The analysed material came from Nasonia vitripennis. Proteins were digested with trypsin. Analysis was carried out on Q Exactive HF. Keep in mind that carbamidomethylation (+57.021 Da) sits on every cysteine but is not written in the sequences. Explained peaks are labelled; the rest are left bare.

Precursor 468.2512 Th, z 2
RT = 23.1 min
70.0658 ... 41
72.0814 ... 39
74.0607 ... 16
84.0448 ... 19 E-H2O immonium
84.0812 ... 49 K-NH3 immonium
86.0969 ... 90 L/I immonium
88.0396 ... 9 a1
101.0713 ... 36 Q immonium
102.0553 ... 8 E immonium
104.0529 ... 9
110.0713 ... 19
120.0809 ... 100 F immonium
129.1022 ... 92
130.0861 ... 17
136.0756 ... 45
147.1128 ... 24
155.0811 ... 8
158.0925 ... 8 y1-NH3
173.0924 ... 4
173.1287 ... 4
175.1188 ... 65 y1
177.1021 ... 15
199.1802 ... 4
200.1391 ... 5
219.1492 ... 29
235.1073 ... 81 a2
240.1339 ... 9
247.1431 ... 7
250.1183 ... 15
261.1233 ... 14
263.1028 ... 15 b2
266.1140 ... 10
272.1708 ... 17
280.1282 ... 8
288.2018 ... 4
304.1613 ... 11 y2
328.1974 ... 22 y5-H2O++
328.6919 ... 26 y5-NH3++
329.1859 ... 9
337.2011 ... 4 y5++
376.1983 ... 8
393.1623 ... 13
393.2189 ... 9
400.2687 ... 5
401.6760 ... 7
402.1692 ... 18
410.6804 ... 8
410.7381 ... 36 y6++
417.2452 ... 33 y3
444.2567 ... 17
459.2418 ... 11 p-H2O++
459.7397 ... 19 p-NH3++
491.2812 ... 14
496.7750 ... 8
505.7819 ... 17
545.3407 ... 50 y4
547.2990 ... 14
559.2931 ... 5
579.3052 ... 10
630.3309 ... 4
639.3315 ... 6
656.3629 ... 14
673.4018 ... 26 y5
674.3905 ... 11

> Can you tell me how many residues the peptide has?
The peptide has 7 residues.

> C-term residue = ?
The residue is arginine (R).

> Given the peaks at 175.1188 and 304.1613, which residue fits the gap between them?
Difference 129.0425, in line with glutamate (E) (residue mass 129.0426).

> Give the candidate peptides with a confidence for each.
DFQKLER (prob. 0.99)

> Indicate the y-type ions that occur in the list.
y1, y2, y3, y4, y5 and y6.